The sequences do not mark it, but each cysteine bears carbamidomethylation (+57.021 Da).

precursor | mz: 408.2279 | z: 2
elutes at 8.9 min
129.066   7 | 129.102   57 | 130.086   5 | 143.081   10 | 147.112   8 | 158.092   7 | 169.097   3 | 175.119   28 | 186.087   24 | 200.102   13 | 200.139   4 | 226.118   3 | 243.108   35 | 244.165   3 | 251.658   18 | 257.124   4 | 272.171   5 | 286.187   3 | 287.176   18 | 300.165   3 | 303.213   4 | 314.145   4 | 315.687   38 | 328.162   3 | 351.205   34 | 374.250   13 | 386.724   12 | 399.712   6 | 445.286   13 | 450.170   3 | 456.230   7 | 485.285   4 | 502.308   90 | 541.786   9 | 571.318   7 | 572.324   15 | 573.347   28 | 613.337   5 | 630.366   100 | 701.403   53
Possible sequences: {"[Carbamyl]-AAGAGAAKR": "99%"}
Calculated mass: 814.4409 Da | Error: +0.4 ppm | Explained intensity: 80% | Backbone bonds with an ion: 8 of 8 | Order not shown by the fragments: none
Labelled peaks: 129.066 [AG internal]; 143.081 [AA internal]; 158.092 [a2+]; 175.119 [y1+]; 186.087 [b2+]; 200.102 [AGA internal]; 200.139 [AK internal]; 243.108 [b3+]; 251.658 [y5++]; 257.124 [AGAG internal]; 286.187 [y2-NH3+]; 287.176 [y6++]; 303.213 [y2+]; 314.145 [b4+]; 315.687 [y7++]; 351.205 [y8++]; 374.250 [y3+]; 399.712 [precursor-NH3++]; 445.286 [y4+]; 485.285 [y5-NH3+]; 502.308 [y5+]; 573.347 [y6+]; 613.337 [y7-NH3+]; 630.366 [y7+]; 701.403 [y8+]

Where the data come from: Source organism: Homo sapiens. The sample: clinical group: histologically normal; time: fetal; material: testis; extract: basic reversed-phase peptide fractionation; method: basic reversed-phase fractionation, LTQ Orbitrap Elite; fraction: 17. Proteins were cut into peptides with trypsin. Fragmentation used: HCD.